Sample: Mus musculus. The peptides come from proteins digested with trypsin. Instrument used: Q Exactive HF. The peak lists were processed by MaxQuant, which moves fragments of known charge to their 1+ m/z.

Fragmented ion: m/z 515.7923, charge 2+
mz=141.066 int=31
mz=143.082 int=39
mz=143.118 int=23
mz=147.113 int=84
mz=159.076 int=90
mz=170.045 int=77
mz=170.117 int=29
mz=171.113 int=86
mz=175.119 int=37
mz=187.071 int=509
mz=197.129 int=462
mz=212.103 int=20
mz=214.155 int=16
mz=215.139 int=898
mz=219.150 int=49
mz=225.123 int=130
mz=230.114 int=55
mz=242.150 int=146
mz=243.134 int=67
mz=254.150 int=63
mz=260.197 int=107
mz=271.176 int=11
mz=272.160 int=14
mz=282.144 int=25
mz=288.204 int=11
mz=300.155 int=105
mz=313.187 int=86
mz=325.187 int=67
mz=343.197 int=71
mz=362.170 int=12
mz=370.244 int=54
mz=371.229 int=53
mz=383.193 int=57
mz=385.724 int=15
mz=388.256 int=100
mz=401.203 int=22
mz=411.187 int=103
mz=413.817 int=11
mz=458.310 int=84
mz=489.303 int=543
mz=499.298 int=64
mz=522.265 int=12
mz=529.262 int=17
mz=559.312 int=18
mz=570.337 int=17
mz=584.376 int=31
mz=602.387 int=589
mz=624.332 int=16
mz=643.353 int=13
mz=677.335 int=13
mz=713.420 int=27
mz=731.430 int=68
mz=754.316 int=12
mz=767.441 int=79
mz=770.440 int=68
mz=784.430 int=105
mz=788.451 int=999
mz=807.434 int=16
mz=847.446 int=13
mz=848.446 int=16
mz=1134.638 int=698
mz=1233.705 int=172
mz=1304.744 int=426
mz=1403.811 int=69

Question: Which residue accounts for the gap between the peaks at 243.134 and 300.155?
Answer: The interval measures 57.021 and matches glycine (G), residue mass 57.021.

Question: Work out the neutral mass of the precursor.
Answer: Neutral mass = 2 × (m/z − 1.00728) = 1029.570 Da.

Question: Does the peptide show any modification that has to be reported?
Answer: No, none.

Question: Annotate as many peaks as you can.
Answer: y1 = 147.113, y2 = 260.197, y3 = 388.256, y4 = 489.303, y5 = 602.387, y6 = 731.430, y7 = 788.451, b2 = 243.134, b3 = 300.155, y3-H2O = 370.244, y3-NH3 = 371.229, y5-H2O = 584.376, y6-H2O = 713.420, y7-H2O = 770.440, y7-H2O(2+) = 385.724, b2-H2O = 225.123, b3-H2O = 282.144, b4-H2O = 411.187, a2 = 215.139, a3 = 272.160, IG-CO internal = 143.118, GE-CO internal = 159.076, IG internal = 171.113, GE internal = 187.071, TQ-H2O internal = 212.103, QL-CO internal = 214.155, TQ internal = 230.114, QL internal = 242.150, LTQ-H2O internal = 325.187, LTQ internal = 343.197, GELT internal = 401.203

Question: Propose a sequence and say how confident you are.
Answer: EIGELTQLK
ID confidence: 0.99

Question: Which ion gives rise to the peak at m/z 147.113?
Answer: It is y1 at m/z 147.113: the last residue (K), charge 1+.

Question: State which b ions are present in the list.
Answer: b2 and b3.